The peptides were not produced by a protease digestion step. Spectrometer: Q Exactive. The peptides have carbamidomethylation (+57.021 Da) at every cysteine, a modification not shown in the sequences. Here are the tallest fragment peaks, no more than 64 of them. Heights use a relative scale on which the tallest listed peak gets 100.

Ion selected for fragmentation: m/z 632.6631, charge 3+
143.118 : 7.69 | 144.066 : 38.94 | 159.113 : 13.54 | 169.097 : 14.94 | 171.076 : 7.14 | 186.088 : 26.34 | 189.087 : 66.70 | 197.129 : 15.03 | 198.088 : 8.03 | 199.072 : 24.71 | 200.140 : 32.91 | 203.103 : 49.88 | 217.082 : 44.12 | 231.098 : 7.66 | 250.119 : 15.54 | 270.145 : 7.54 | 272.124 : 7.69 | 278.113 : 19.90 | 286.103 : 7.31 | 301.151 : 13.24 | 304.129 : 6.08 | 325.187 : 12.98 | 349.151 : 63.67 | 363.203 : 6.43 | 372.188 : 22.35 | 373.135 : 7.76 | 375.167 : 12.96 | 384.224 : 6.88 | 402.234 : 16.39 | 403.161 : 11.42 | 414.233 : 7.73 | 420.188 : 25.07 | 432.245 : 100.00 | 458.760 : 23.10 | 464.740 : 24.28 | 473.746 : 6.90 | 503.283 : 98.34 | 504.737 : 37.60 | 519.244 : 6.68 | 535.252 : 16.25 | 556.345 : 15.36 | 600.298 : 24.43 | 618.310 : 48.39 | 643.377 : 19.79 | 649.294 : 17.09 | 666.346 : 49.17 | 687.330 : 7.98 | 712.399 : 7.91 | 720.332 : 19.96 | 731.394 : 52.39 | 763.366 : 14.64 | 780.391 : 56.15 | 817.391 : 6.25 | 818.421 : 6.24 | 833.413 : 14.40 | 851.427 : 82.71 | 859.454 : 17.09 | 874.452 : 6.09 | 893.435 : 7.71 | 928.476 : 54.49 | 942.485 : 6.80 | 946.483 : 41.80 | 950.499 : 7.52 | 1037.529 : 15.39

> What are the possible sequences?
DTSSKVIQSVANYAKGDL
ID confidence: 99%

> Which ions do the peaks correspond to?
186.088 is internal-AN | 189.087 is a2+ | 199.072 is b2-H2O+ | 200.140 is internal-AK | 217.082 is b2+ | 250.119 is internal-NY-CO | 278.113 is internal-NY | 286.103 is b3-H2O+ | 301.151 is internal-KGD | 349.151 is internal-ANY | 363.203 is internal-YAK | 372.188 is internal-SVAN | 373.135 is b4-H2O+ | 402.234 is internal-SSKV | 414.233 is y4-H2O+ | 420.188 is internal-ANYA | 432.245 is y4+ | 464.740 is b9-H2O++ | 473.746 is b9++ | 503.283 is y5+ | 519.244 is b5+ | 600.298 is b6-H2O+ | 618.310 is b6+ | 666.346 is y6+ | 731.394 is b7+ | 763.366 is y7-NH3+ | 780.391 is y7+ | 833.413 is y8-H2O+ | 851.427 is y8+ | 859.454 is b8+ | 928.476 is b9-H2O+ | 946.483 is b9+ | 950.499 is y9+ | 1037.529 is y10+

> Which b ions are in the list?
b2, b5, b6, b7, b8 and b9.

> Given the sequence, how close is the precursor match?
m/z (calc) = 632.6618; error = +2.0 ppm.

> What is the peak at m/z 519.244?
m/z 519.244 represents b5+, namely the first 5 residues (DTSSK), charge 1+.

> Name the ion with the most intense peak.
m/z 432.245 is due to y4+, that is, the last 4 residues (KGDL), charge 1+.